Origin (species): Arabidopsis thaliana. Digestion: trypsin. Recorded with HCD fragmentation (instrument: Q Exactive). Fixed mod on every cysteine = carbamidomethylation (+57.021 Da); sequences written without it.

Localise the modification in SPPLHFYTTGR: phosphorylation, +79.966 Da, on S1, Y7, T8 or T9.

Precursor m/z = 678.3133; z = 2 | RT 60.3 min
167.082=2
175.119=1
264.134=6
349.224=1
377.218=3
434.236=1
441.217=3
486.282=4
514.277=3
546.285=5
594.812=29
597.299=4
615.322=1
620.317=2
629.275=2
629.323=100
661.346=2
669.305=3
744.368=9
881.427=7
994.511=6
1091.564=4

y10++ at 594.812, y6 at 744.368 and y7 at 881.427 will fit S1 but will not fit Y7. Putting the modification on S1 matches y10++ at 594.812, y6 at 744.368 and y7 at 881.427; putting it on T8 does not. Placement on S1 fits y10++ at 594.812, y6 at 744.368 and y7 at 881.427; placement on T9 does not. So it is S1: S(ph)PPLHFYTTGR.

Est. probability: 99%
Peaks accounted for: 167.082 = b2-H3PO4, 175.119 = y1, 264.134 = b3-H3PO4, 377.218 = b4-H3PO4, 434.236 = y4, 441.217 = y7++, 514.277 = b5-H3PO4, 546.285 = y9++, 594.812 = y10++, 597.299 = y5, 629.323 = precursor-H3PO4++, 661.346 = b6-H3PO4, 669.305 = precursor-H2O++, 744.368 = y6, 881.427 = y7, 994.511 = y8, 1091.564 = y9